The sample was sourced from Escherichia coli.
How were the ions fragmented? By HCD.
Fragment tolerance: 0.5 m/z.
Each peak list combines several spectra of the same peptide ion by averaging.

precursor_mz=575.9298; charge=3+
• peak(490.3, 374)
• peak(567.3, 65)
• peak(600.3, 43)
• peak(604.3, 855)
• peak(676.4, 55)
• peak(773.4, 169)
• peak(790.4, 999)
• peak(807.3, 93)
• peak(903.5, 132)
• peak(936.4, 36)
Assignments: 490.3 -> y(4) | 604.3 -> y(5) | 773.4 -> y(6)-NH3 | 790.4 -> y(6) | 903.5 -> y(7) | 936.4 -> b(8)
Putative IDs:
* TSEM[+15.9949]EQTLWNSIDR - 90%
PTMs: oxidation on M4
Monoisotopic mass: 1724.7676 Da
Intensity explained: 91%
Order not shown by the fragments: T1-T7, S11-R14